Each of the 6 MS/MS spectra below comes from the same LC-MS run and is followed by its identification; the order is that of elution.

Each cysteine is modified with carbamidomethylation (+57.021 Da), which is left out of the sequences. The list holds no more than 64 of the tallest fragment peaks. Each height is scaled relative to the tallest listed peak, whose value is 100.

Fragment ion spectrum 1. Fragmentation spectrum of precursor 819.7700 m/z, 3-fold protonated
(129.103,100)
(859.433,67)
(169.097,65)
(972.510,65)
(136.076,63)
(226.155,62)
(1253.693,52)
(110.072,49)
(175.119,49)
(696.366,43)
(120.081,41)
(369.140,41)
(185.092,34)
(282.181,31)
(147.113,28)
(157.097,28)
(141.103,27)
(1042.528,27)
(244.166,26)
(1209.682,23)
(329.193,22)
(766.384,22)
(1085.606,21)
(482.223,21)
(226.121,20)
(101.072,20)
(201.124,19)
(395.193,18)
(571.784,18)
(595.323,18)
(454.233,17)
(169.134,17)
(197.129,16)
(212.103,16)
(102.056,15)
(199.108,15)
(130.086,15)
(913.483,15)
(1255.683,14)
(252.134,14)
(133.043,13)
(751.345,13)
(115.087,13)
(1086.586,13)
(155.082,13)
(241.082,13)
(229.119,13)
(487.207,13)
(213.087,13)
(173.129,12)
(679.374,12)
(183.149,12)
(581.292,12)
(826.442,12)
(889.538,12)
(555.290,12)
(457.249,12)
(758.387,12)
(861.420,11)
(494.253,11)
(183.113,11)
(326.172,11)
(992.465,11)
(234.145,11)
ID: [Gln->pyro-Glu]-QEPSPKPNNKTPAILYTYSGLR (0.90)
Modified residues: cyclisation to pyroglutamate on the N-terminus | Protein match: Cleavage and polyadenylation specificity factor subunit 7 (CPSF7, Q8N684)
What each peak is:
(129.103,100) ?
(859.433,67) y7
(169.097,65) ?
(972.510,65) y8
(136.076,63) imm Y
(226.155,62) ?
(1253.693,52) y11
(110.072,49) ?
(175.119,49) y1
(696.366,43) y6
(120.081,41) ?
(369.140,41) ?
(185.092,34) ?
(282.181,31) internal-PAI
(147.113,28) ?
(157.097,28) ?
(141.103,27) ?
(1042.528,27) ?
(244.166,26) ?
(1209.682,23) ?
(329.193,22) ?
(766.384,22) ?
(1085.606,21) y9
(482.223,21) ?
(226.121,20) ?
(101.072,20) imm Q
(201.124,19) ?
(395.193,18) ?
(571.784,18) ?
(595.323,18) y5
(454.233,17) ?
(169.134,17) ?
(197.129,16) ?
(212.103,16) ?
(102.056,15) imm E
(199.108,15) ?
(130.086,15) ?
(913.483,15) ?
(1255.683,14) ?
(252.134,14) ?
(133.043,13) ?
(751.345,13) ?
(115.087,13) ?
(1086.586,13) ?
(155.082,13) ?
(241.082,13) b2
(229.119,13) ?
(487.207,13) ?
(213.087,13) a2
(173.129,12) ?
(679.374,12) ?
(183.149,12) ?
(581.292,12) ?
(826.442,12) ?
(889.538,12) ?
(555.290,12) internal-PNNKT
(457.249,12) ?
(758.387,12) ?
(861.420,11) b8
(494.253,11) ?
(183.113,11) ?
(326.172,11) ?
(992.465,11) ?
(234.145,11) ?

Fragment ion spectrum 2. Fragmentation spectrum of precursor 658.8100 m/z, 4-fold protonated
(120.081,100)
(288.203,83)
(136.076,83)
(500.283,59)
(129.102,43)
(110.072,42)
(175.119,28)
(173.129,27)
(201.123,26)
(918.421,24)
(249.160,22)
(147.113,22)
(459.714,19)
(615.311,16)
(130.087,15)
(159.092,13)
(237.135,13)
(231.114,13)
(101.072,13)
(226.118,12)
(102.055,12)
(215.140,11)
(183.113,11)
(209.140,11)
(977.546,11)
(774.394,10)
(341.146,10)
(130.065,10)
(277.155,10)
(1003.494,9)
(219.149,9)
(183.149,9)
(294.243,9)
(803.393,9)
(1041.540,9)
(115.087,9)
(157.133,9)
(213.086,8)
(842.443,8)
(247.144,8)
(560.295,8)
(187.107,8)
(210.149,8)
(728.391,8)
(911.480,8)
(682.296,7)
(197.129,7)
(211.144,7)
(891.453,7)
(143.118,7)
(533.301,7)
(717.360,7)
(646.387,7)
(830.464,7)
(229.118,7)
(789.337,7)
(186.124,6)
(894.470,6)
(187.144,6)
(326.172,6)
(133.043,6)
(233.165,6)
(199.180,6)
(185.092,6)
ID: HVSHVGWDPQN[Deamidated]GFDVNNLDPDLR (0.90); HVSHVGWDPQ[Deamidated]NGFDVNNLDPDLR (0.05)
The site of the modification is ambiguous.
Modified residues: deamidation on N11 | Protein match: Actin nucleation-promoting factor WAS (WAS, P42768)
What each peak is (first sequence):
(120.081,100) imm F
(288.203,83) y2
(136.076,83) ?
(500.283,59) y4
(129.102,43) ?
(110.072,42) imm H
(175.119,28) y1
(173.129,27) ?
(201.123,26) internal-LD-CO
(918.421,24) b8
(249.160,22) ?
(147.113,22) ?
(459.714,19) b8^2
(615.311,16) y5
(130.087,15) ?
(159.092,13) imm W
(237.135,13) b2
(231.114,13) b4^2
(101.072,13) imm Q
(226.118,12) internal-PQ
(102.055,12) ?
(215.140,11) ?
(183.113,11) ?
(209.140,11) a2
(977.546,11) ?
(774.394,10) ?
(341.146,10) internal-DPQ
(130.065,10) ?
(277.155,10) ?
(1003.494,9) ?
(219.149,9) ?
(183.149,9) ?
(294.243,9) ?
(803.393,9) b7
(1041.540,9) ?
(115.087,9) ?
(157.133,9) ?
(213.086,8) internal-DP
(842.443,8) y7
(247.144,8) ?
(560.295,8) b5
(187.107,8) internal-VS
(210.149,8) ?
(728.391,8) y6
(911.480,8) ?
(682.296,7) ?
(197.129,7) ?
(211.144,7) ?
(891.453,7) ?
(143.118,7) ?
(533.301,7) ?
(717.360,7) ?
(646.387,7) ?
(830.464,7) ?
(229.118,7) internal-LD
(789.337,7) b14^2
(186.124,6) ?
(894.470,6) ?
(187.144,6) ?
(326.172,6) internal-LDP
(133.043,6) ?
(233.165,6) ?
(199.180,6) ?
(185.092,6) internal-DP-CO

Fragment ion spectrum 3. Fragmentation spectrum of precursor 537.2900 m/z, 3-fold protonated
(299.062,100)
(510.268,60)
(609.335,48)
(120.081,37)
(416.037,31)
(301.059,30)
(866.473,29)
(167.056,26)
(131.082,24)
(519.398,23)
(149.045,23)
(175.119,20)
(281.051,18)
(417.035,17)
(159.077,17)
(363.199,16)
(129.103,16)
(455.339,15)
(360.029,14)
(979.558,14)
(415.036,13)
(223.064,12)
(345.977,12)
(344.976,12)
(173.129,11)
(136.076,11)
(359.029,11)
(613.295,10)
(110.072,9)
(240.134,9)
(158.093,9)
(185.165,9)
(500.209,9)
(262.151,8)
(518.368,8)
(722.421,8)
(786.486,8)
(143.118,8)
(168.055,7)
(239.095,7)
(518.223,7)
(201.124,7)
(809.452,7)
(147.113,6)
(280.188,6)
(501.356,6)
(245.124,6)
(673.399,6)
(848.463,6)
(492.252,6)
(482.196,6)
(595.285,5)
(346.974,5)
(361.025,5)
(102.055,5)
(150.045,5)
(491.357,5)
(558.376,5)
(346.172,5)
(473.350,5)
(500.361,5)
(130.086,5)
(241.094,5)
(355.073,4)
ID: SATGNSILGSLVFTSR (0.99)
Modified residues: none | Protein match: GTPase IMAP family member 8 (GIMAP8, Q8ND71)
What each peak is:
(299.062,100) ?
(510.268,60) y4
(609.335,48) y5
(120.081,37) imm F
(416.037,31) ?
(301.059,30) ?
(866.473,29) y8
(167.056,26) ?
(131.082,24) a2
(519.398,23) ?
(149.045,23) ?
(175.119,20) y1
(281.051,18) ?
(417.035,17) ?
(159.077,17) b2
(363.199,16) y3
(129.103,16) ?
(455.339,15) ?
(360.029,14) ?
(979.558,14) y9
(415.036,13) ?
(223.064,12) ?
(345.977,12) ?
(344.976,12) ?
(173.129,11) ?
(136.076,11) ?
(359.029,11) ?
(613.295,10) b7-H2O
(110.072,9) ?
(240.134,9) ?
(158.093,9) y1-NH3
(185.165,9) ?
(500.209,9) b6-H2O
(262.151,8) y2
(518.368,8) ?
(722.421,8) y6
(786.486,8) ?
(143.118,8) ?
(168.055,7) ?
(239.095,7) ?
(518.223,7) b6
(201.124,7) ?
(809.452,7) y7
(147.113,6) ?
(280.188,6) ?
(501.356,6) ?
(245.124,6) y2-NH3
(673.399,6) ?
(848.463,6) y8-H2O
(492.252,6) y4-H2O
(482.196,6) ?
(595.285,5) ?
(346.974,5) ?
(361.025,5) ?
(102.055,5) ?
(150.045,5) ?
(491.357,5) ?
(558.376,5) ?
(346.172,5) y3-NH3
(473.350,5) ?
(500.361,5) ?
(130.086,5) ?
(241.094,5) ?
(355.073,4) ?

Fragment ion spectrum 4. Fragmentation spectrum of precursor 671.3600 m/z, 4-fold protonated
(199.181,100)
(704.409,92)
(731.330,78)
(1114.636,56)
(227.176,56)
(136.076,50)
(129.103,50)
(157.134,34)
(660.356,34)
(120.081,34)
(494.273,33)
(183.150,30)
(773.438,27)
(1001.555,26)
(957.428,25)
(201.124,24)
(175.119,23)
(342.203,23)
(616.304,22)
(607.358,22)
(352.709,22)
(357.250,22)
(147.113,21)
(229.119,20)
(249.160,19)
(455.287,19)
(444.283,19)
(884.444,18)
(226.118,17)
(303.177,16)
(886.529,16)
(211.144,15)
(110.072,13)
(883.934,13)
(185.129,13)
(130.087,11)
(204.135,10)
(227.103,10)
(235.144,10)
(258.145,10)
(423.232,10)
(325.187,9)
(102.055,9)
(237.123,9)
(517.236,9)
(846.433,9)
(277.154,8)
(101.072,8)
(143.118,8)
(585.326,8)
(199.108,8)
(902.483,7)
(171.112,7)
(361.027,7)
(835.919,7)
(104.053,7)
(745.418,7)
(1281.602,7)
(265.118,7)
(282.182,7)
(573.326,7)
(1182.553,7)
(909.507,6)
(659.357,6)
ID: N[Deamidated]RSSAVDPEPQVKLEDVLPLAFTR (0.99)
Modified residues: deamidation on N1 | Protein match: Heterochromatin protein 1-binding protein 3 (HP1BP3, Q5SSJ5)
What each peak is:
(199.181,100) ?
(704.409,92) y6
(731.330,78) b7
(1114.636,56) ?
(227.176,56) ?
(136.076,50) ?
(129.103,50) ?
(157.134,34) ?
(660.356,34) ?
(120.081,34) imm F
(494.273,33) y4
(183.150,30) ?
(773.438,27) ?
(1001.555,26) ?
(957.428,25) b9
(201.124,24) ?
(175.119,23) y1
(342.203,23) ?
(616.304,22) b6
(607.358,22) y5
(352.709,22) y6^2
(357.250,22) ?
(147.113,21) ?
(229.119,20) ?
(249.160,19) ?
(455.287,19) ?
(444.283,19) ?
(884.444,18) ?
(226.118,17) ?
(303.177,16) ?
(886.529,16) ?
(211.144,15) ?
(110.072,13) ?
(883.934,13) b16^2
(185.129,13) ?
(130.087,11) ?
(204.135,10) ?
(227.103,10) ?
(235.144,10) ?
(258.145,10) internal-SAV
(423.232,10) y3
(325.187,9) internal-PQV
(102.055,9) imm E
(237.123,9) ?
(517.236,9) b5
(846.433,9) ?
(277.154,8) ?
(101.072,8) imm Q
(143.118,8) ?
(585.326,8) ?
(199.108,8) ?
(902.483,7) ?
(171.112,7) ?
(361.027,7) ?
(835.919,7) ?
(104.053,7) ?
(745.418,7) ?
(1281.602,7) b12
(265.118,7) ?
(282.182,7) internal-PLA
(573.326,7) ?
(1182.553,7) ?
(909.507,6) ?
(659.357,6) ?

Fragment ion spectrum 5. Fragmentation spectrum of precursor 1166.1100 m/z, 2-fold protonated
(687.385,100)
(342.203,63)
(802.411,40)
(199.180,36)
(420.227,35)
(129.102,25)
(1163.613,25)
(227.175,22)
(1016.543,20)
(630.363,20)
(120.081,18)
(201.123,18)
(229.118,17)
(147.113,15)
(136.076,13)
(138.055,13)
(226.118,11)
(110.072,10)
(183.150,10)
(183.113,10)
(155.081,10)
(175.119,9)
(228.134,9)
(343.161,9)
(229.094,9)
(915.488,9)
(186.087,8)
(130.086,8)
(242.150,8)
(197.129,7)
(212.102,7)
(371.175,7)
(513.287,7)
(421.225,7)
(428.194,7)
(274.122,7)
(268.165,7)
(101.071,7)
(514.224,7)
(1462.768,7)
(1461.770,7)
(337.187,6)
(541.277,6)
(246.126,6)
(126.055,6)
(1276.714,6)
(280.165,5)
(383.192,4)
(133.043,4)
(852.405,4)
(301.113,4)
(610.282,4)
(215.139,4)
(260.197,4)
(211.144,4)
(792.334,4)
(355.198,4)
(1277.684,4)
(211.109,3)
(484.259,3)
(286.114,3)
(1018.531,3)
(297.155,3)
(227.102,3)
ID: LIDLNNGEGQIFTIDGPLCLK at M+1 (0.85)
Modified residues: only the fixed ones | Protein match: Integrator complex subunit 14 (INTS14, Q96SY0)
What each peak is:
(687.385,100) y6
(342.203,63) b3
(802.411,40) y7
(199.180,36) a2
(420.227,35) y3
(129.102,25) y1-H2O
(1163.613,25) y10
(227.175,22) b2
(1016.543,20) y9
(630.363,20) y5
(120.081,18) imm F
(201.123,18) internal-ID-CO
(229.118,17) internal-ID
(147.113,15) y1
(136.076,13) ?
(138.055,13) ?
(226.118,11) ?
(110.072,10) ?
(183.150,10) internal-PL-CO
(183.113,10) ?
(155.081,10) internal-GP
(175.119,9) ?
(228.134,9) internal-LN
(343.161,9) internal-DLN
(229.094,9) internal-NN
(915.488,9) y8
(186.087,8) internal-GQ
(130.086,8) y1-NH3
(242.150,8) internal-QI
(197.129,7) internal-TI-H2O
(212.102,7) ?
(371.175,7) internal-PLC
(513.287,7) ?
(421.225,7) ?
(428.194,7) internal-GPLC
(274.122,7) internal-LC
(268.165,7) internal-GPL
(101.071,7) imm Q
(514.224,7) ?
(1462.768,7) y13 iso1
(1461.770,7) y13
(337.187,6) ?
(541.277,6) ?
(246.126,6) internal-LC-CO
(126.055,6) ?
(1276.714,6) ?
(280.165,5) ?
(383.192,4) internal-IDGP
(133.043,4) imm C(cam)
(852.405,4) b8-NH3
(301.113,4) internal-NGE
(610.282,4) ?
(215.139,4) internal-TI
(260.197,4) y2
(211.144,4) internal-PL
(792.334,4) ?
(355.198,4) ?
(1277.684,4) ?
(211.109,3) ?
(484.259,3) internal-PLCL
(286.114,3) internal-NNG
(1018.531,3) ?
(297.155,3) ?
(227.102,3) ?

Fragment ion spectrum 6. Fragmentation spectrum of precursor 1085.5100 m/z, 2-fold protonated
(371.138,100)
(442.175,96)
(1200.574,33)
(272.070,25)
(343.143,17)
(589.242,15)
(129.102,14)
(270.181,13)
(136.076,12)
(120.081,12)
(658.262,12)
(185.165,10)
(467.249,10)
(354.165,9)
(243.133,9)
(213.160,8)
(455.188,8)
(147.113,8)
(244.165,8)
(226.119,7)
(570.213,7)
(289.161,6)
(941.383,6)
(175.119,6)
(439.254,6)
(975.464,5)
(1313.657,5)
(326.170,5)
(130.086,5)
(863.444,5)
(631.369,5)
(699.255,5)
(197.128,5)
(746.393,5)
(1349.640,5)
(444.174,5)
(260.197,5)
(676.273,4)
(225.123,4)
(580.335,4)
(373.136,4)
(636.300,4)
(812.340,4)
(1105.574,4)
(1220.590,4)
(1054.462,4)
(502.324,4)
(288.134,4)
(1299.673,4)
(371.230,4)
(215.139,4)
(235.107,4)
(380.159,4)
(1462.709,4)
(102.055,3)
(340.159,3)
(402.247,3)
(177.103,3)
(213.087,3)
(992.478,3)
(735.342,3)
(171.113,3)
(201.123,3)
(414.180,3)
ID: CQVAFSYLPQNDDELELK at M+1 (0.90)
Modified residues: only the fixed ones | Protein match: SH3 domain-containing kinase-binding protein 1 (SH3KBP1, Q96B97)
What each peak is:
(371.138,100) b3-NH3
(442.175,96) b4-NH3
(1200.574,33) y10
(272.070,25) b2-NH3
(343.143,17) ?
(589.242,15) b5-NH3
(129.102,14) y1-H2O
(270.181,13) ?
(136.076,12) imm Y
(120.081,12) imm F
(658.262,12) ?
(185.165,10) ?
(467.249,10) ?
(354.165,9) ?
(243.133,9) internal-EL
(213.160,8) ?
(455.188,8) internal-PQND
(147.113,8) y1
(244.165,8) ?
(226.119,7) internal-PQ
(570.213,7) internal-PQNDD
(289.161,6) ?
(941.383,6) ?
(175.119,6) ?
(439.254,6) ?
(975.464,5) y8
(1313.657,5) y11
(326.170,5) ?
(130.086,5) y1-NH3
(863.444,5) ?
(631.369,5) y5
(699.255,5) internal-PQNDDE
(197.128,5) ?
(746.393,5) y6
(1349.640,5) ?
(444.174,5) ?
(260.197,5) y2
(676.273,4) b6-NH3
(225.123,4) internal-EL-H2O
(580.335,4) ?
(373.136,4) ?
(636.300,4) ?
(812.340,4) ?
(1105.574,4) ?
(1220.590,4) ?
(1054.462,4) ?
(502.324,4) y4
(288.134,4) ?
(1299.673,4) ?
(371.230,4) y3-H2O
(215.139,4) internal-EL-CO
(235.107,4) internal-FS
(380.159,4) ?
(1462.709,4) ?
(102.055,3) imm E
(340.159,3) internal-PQN
(402.247,3) ?
(177.103,3) ?
(213.087,3) ?
(992.478,3) ?
(735.342,3) ?
(171.113,3) internal-VA
(201.123,3) ?
(414.180,3) ?

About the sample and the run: The sample was prepared from Homo sapiens. Sample details: material: peripheral blood mononuclear cells; treatment: inflammatory stimulation plus dexamethasone; extract: nuclear proteins; method: Q Exactive LC-MS/MS. Proteins were subjected to digestion with trypsin. Tandem mass spectra were obtained by HCD.